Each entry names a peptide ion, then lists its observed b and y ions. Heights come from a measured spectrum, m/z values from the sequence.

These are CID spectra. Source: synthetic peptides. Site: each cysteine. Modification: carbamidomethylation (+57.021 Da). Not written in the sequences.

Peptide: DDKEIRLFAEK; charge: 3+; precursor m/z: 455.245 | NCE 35
147.113 <68> = y_1; 231.061 <45> = b_2
347.193 <23> = y_3; 359.156 <68> = b_3
379.196 <500> = b_6^2+; 382.227 <45> = y_6^2+
435.738 <136> = b_7^2+; 438.769 <1000> = y_7^2+
488.199 <250> = b_4; 494.261 <114> = y_4
503.290 <364> = y_8^2+; 509.272 <45> = b_8^2+
544.790 <68> = b_9^2+; 567.338 <250> = y_9^2+
601.283 <45> = b_5; 607.345 <45> = y_5
609.312 <318> = b_10^2+; 624.851 <136> = y_10^2+

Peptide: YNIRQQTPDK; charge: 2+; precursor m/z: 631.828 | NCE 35
262.140 <80> = y_2; 278.114 <90> = b_2
358.682 <20> = y_6^2+; 359.193 <490> = y_3
391.198 <20> = b_3; 402.212 <20> = b_6^2+
436.733 <30> = y_7^2+; 452.735 <20> = b_7^2+
460.240 <140> = y_4; 493.275 <140> = y_8^2+
501.262 <90> = b_8^2+; 547.299 <150> = b_4
550.296 <120> = y_9^2+; 558.775 <50> = b_9^2+
588.299 <50> = y_5; 675.357 <80> = b_5
716.357 <70> = y_6; 803.416 <320> = b_6
872.458 <100> = y_7; 904.464 <1000> = b_7
985.543 <80> = y_8; 1001.516 <110> = b_8
1099.585 <30> = y_9; 1116.543 <370> = b_9

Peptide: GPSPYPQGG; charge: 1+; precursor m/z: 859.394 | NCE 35
261.119 <10> = y_3; 358.172 <640> = y_4
502.230 <140> = b_5; 521.235 <60> = y_5
599.282 <20> = b_6; 618.288 <1000> = y_6
705.320 <170> = y_7; 727.341 <200> = b_7
784.362 <110> = b_8; 802.373 <20> = y_8

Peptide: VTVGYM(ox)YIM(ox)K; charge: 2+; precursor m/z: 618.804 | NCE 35
201.123 <30> = b_2; 294.148 <40> = y_2
357.213 <30> = b_4; 359.169 <20> = y_5^2+
407.232 <20> = y_3; 440.701 <20> = y_6^2+
469.212 <40> = y_7^2+; 518.746 <1000> = y_8^2+
520.277 <60> = b_5; 569.270 <160> = y_9^2+
570.296 <120> = y_4; 667.312 <40> = b_6
717.331 <110> = y_5; 830.375 <20> = b_7
880.394 <130> = y_6; 937.416 <450> = y_7
943.459 <30> = b_8; 1036.484 <220> = y_8
1090.495 <60> = b_9

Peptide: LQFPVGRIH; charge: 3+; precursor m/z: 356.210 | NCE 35
156.077 <10> = y_1; 242.150 <180> = b_2
339.706 <110> = y_6^2+; 413.240 <1000> = y_7^2+
477.269 <50> = y_8^2+; 482.283 <40> = y_4
581.352 <20> = y_5; 678.405 <10> = y_6

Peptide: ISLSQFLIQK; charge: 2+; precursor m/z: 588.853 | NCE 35
201.123 <150> = b_2; 275.171 <200> = y_2
314.207 <30> = b_3; 388.255 <680> = y_3
388.737 <100> = y_6^2+; 401.239 <110> = b_4
432.253 <10> = y_7^2+; 488.795 <520> = y_8^2+
501.340 <430> = y_4; 529.298 <170> = b_5
532.311 <120> = y_9^2+; 648.408 <600> = y_5
676.366 <140> = b_6; 776.466 <370> = y_6
789.451 <300> = b_7; 863.499 <1000> = y_7
902.535 <240> = b_8; 976.583 <750> = y_8
1030.593 <300> = b_9; 1063.615 <340> = y_9

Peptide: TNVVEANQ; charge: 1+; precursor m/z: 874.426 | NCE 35
315.166 <130> = b_3; 332.156 <20> = y_3
414.235 <210> = b_4; 461.199 <320> = y_4
543.277 <530> = b_5; 560.267 <230> = y_5
614.314 <980> = b_6; 659.336 <70> = y_6
728.357 <1000> = b_7

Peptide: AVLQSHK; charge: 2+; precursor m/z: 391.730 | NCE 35
147.113 <70> = y_1; 171.113 <230> = b_2
284.197 <80> = b_3; 306.677 <520> = y_5^2+
318.677 <20> = b_6^2+; 356.211 <160> = y_6^2+
371.204 <140> = y_3; 412.255 <10> = b_4
499.287 <230> = b_5; 612.346 <1000> = y_5
636.346 <100> = b_6; 711.415 <10> = y_6

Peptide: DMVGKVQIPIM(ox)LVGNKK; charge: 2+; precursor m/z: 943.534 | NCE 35
403.165 <19> = b_4; 446.272 <74> = y_4
531.260 <37> = b_5; 541.307 <37> = b_10^2+
545.341 <37> = y_5; 614.825 <19> = b_11^2+
628.873 <19> = y_11^2+; 630.328 <130> = b_6
658.425 <37> = y_6; 678.408 <19> = y_12^2+
742.455 <56> = y_13^2+; 749.412 <19> = b_14^2+
758.387 <93> = b_7; 770.966 <130> = y_14^2+
805.460 <130> = y_7; 806.433 <37> = b_15^2+
820.500 <111> = y_15^2+; 870.481 <185> = b_16^2+
871.471 <333> = b_8; 886.020 <1000> = y_16^2+
918.544 <93> = y_8; 968.523 <56> = b_9
1015.597 <481> = y_9; 1081.607 <37> = b_10
1128.681 <167> = y_10; 1228.643 <56> = b_11
1256.740 <167> = y_11; 1341.727 <37> = b_12
1355.808 <148> = y_12; 1440.795 <93> = b_13
1611.860 <19> = b_15; 1739.955 <37> = b_16

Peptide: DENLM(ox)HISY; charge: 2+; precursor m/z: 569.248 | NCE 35
182.081 <326> = y_1; 245.077 <168> = b_2
269.113 <579> = y_2; 359.120 <147> = b_3
382.197 <32> = y_3; 435.195 <42> = b_7^2+
447.213 <137> = y_7^2+; 472.204 <147> = b_4
478.711 <1000> = b_8^2+; 511.734 <32> = y_8^2+
519.256 <263> = y_4; 619.239 <116> = b_5
666.292 <347> = y_5; 756.298 <84> = b_6
779.376 <147> = y_6; 869.382 <958> = b_7
893.419 <347> = y_7; 956.414 <863> = b_8